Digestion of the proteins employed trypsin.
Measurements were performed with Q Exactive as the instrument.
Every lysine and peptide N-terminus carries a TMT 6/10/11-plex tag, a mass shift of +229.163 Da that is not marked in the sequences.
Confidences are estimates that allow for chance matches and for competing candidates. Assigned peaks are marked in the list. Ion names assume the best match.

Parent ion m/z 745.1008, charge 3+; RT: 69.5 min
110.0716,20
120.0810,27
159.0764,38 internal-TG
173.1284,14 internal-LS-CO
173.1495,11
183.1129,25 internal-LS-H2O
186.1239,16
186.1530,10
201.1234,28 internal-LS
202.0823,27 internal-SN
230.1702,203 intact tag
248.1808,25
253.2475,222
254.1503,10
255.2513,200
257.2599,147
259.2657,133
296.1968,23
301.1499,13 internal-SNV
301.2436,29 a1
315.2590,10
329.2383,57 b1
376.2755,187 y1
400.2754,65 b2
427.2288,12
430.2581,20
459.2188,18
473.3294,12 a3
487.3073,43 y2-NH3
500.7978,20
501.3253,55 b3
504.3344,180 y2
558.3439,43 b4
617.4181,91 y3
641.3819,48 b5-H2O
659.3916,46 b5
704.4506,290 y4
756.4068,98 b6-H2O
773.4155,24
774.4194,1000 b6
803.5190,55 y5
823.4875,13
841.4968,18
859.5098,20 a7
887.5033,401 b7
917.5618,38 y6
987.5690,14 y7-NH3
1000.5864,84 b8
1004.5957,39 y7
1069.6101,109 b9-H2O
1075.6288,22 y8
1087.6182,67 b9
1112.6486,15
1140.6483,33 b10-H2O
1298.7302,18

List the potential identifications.
VATGTDILSAASNVSLQK - high, 99%

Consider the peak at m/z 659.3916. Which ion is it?
The ion b5 accounts for m/z 659.3916: the first 5 residues (VATGT), charge 1+.